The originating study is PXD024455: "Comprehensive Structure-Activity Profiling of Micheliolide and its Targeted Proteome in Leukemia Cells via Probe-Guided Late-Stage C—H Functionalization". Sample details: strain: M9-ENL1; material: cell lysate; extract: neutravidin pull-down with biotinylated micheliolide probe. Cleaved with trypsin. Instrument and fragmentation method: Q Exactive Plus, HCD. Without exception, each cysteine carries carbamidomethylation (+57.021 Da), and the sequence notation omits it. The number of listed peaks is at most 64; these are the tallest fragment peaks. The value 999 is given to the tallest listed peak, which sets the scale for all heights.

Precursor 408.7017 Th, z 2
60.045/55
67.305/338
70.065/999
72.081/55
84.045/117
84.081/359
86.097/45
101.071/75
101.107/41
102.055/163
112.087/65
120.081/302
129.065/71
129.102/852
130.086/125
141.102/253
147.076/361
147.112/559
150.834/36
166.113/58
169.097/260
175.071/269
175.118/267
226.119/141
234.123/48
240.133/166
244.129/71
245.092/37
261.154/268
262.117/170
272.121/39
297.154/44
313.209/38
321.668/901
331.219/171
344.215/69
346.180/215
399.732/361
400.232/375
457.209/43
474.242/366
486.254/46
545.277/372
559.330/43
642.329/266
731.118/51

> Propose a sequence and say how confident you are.
SSPAQGNR
Chance of being right: 99%

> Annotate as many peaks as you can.
a1 = 60.05 | P immonium = 70.07 | Q-NH3 immonium = 84.05 | Q immonium = 101.07 | R-NH3 immonium = 112.09 | internal PA-CO = 141.10 | a2 = 147.08 | internal PA = 169.10 | b2 = 175.07 | y1 = 175.12 | a3 = 244.13 | b3 = 272.12 | internal PAQ = 297.15 | y6++ = 321.67 | y3 = 346.18 | y4-NH3 = 457.21 | y4 = 474.24 | y5 = 545.28 | y6 = 642.33

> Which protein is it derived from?
Tyrosine-protein kinase SYK (SYK, P43405), residues 306 to 313.

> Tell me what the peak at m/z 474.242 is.
m/z 474.242 is due to y4, that is, the last 4 residues (QGNR), charge 1+.

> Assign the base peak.
The ion P immonium gives the peak at m/z 70.065; it corresponds to the immonium ion of proline.